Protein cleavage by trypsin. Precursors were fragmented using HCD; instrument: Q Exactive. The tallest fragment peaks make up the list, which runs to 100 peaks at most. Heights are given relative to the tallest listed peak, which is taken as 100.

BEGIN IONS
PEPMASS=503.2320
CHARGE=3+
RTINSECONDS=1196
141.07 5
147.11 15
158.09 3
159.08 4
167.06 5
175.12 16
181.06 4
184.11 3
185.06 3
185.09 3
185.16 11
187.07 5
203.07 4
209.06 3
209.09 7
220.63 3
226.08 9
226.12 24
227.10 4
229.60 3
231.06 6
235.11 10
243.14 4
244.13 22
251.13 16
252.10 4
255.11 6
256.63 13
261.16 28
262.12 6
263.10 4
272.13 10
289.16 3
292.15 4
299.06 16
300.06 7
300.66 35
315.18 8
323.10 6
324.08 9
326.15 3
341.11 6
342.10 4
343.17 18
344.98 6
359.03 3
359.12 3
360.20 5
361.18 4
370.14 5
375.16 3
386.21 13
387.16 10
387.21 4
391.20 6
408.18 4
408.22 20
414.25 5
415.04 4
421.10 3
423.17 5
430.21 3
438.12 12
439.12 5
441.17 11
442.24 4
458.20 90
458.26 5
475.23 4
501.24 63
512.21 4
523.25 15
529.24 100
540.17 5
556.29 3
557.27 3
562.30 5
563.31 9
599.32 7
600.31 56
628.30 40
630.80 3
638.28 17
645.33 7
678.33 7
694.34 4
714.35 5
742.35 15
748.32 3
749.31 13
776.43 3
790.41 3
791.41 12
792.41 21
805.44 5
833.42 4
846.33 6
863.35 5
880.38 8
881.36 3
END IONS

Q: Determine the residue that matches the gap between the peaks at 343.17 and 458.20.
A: The gap amounts to 115.03; the matching residue is aspartate (D) at residue mass 115.03.

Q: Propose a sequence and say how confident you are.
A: ADRDAVNQDDFNK
Estimated confidence: 99%

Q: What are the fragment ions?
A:
147.11	y1
159.08	a2
187.07	b2
203.07	int(DD-CO)
229.60	b4 2+
231.06	int(DD)
235.11	int(DF-CO)
243.14	y2-H2O
244.13	y2-NH3
261.16	y2
262.12	int(FN)
263.10	int(DF)
272.13	int(DR)
315.18	a3
326.15	b3-NH3
343.17	b3
359.12	int(QDD)
375.16	y6-NH3 2+
387.16	int(DRD)
391.20	y3-NH3
408.22	y3
430.21	a4
441.17	b4-NH3
442.24	int(RDAV)
458.20	b4
501.24	a5
512.21	b5-NH3
523.25	y4
529.24	b5
600.31	a6
628.30	b6
638.28	y5
714.35	a7
742.35	b7
748.32	y6-H2O
749.31	y6-NH3
863.35	y7-NH3
880.38	y7